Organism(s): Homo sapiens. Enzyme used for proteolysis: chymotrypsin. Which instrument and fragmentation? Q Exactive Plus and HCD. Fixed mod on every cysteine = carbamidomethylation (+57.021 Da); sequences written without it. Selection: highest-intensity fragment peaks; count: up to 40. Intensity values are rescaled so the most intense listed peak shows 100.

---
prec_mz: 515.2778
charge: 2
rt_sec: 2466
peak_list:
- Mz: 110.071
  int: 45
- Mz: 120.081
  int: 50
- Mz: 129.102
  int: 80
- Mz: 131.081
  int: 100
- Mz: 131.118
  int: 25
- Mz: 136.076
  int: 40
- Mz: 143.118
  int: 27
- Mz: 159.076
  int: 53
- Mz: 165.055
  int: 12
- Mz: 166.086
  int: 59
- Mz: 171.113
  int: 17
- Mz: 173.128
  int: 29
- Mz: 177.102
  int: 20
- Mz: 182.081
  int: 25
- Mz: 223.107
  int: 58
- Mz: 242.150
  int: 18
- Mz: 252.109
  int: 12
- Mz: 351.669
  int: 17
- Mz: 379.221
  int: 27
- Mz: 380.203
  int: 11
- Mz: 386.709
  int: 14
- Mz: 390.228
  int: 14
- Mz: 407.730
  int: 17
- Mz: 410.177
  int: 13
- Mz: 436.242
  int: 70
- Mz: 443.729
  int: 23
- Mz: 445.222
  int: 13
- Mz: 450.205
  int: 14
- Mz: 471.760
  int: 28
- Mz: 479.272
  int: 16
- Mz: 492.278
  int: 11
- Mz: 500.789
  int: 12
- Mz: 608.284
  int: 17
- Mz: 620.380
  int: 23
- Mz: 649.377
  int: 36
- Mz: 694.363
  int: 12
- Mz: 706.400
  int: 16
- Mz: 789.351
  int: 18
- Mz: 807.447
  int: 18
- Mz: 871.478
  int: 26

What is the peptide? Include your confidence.
SAGGHKVGLGF
ID confidence: 99%

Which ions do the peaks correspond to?
110.071 (H immonium) | 120.081 (F immonium) | 131.081 (a2) | 143.118 (int GL-28) | 159.076 (b2) | 166.086 (y1) | 171.113 (int GL) | 223.107 (y2) | 252.109 (int GGH) | 379.221 (y7^2) | 380.203 (int GGHK) | 407.730 (y8^2) | 410.177 (b5) | 436.242 (y9^2) | 471.760 (y10^2) | 492.278 (y5) | 620.380 (y6) | 694.363 (b8) | 807.447 (b9) | 871.478 (y9)

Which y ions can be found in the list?
y1, y2, y5, y6, y7, y8, y9 and y10.

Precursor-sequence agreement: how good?
Calculation gives m/z 515.2774, hence an error of +0.7 ppm.

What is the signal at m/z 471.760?
Assignment for m/z 471.760: y10^2, i.e. the last 10 residues (AGGHKVGLGF), charge 2+.